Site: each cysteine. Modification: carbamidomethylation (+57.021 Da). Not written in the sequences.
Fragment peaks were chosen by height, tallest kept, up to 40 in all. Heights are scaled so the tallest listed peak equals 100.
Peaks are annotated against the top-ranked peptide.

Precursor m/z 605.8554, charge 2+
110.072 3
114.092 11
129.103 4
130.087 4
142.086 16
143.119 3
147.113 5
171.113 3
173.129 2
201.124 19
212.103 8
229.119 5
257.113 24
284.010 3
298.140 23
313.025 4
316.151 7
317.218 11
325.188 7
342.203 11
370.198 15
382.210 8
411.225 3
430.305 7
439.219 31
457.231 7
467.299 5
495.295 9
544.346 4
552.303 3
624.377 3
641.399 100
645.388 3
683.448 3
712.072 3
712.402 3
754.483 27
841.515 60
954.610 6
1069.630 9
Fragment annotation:
641.399,y6
841.515,y8
439.219,b4-H2O
754.483,y7
257.113,b2
298.140,int. DLS-H2O
201.124,int. LS
142.086,b1
370.198,b3
317.218,y3
342.203,a3
114.092,a1
495.295,int. PNIGI
1069.630,y10
212.103,int. PN
382.210,int. PNIG
430.305,y4
457.231,b4
316.151,int. DLS
325.188,int. LPN
147.113,y1
229.119,a2
544.346,y5
130.087,y1-NH3
129.103,y1-H2O
624.377,y6-NH3
552.303,b5-H2O
143.119,int. IG-CO
171.113,int. IG
173.129,int. LS-CO
Call: (ac)-VDLSLPNIGIK
Match confidence: firm, 99%
Modified residues: acetylation on the N-terminus
Elemental formula: C55H95N13O17
Share of listed intensity explained: 93%
Protein: Mevalonate kinase (MVK, Q03426)
Location: 49-59
Protein's organism: Homo sapiens
Neutral mass: 1209.696 Da

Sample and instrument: Source organism: Homo sapiens. Proteolysis: trypsin. Peptide fragmentation: HCD.